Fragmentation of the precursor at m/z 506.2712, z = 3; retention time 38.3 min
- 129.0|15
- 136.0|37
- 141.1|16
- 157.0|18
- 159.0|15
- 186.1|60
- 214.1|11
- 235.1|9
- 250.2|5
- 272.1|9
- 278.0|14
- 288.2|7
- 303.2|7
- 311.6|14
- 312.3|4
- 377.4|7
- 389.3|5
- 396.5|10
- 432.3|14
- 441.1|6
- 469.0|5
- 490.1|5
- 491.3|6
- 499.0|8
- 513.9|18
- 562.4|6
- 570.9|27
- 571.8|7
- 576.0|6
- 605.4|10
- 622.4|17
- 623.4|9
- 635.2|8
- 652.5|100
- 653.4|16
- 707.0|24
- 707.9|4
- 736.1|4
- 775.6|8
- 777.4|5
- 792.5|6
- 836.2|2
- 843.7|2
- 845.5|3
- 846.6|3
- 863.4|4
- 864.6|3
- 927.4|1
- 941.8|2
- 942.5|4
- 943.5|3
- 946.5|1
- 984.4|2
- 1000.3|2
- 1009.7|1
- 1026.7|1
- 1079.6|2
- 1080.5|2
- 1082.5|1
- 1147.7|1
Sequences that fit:
1. NVYNYAGLPPRPR: 0.99
Mods: none
Molecular formula: C69H105N21O18
Calculated monoisotopic mass: 1515.7946 Da
Mass error: -1.9 ppm
Cleavages seen: 7 of 12
From protein: Rho GTPase-activating protein 32 (Arhgap32, Q811P8)
Location: 1703-1715
Residues the ladder does not order: N1-V2, G7-L8, P9-R11, P12-R13
Matched peaks:
652.5,y11++
186.1,a2
136.0,imm(Y)
570.9,y10++
157.0,y1-H2O
513.9,y9++
622.4,y5
432.3,y8++
311.6,y5++
214.1,b2
605.4,y5-NH3
396.5,y7++
272.1,y2
792.5,y7
491.3,b4
863.4,y8
864.6,y8 iso1
1026.7,y9

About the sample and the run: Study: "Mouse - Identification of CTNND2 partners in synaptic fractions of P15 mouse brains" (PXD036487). Source species: Mus musculus. The study seeks binding partners of the synaptic protein CTNND2 (delta-catenin) in developing synapses. Synaptic membrane fractions from postnatal day 15 mouse brains were immunoprecipitated with an anti-CTNND2 antibody or control rabbit IgG, and the bound proteins were identified by LC-MS/MS. Recorded for this sample: strain: Swiss; material: brain synaptic membrane fraction; time: postnatal day 15. Enzyme used for proteolysis: trypsin. The instrument in this experiment was Orbitrap Fusion; ions were fragmented by HCD. Fragment tolerance: 0.5 m/z.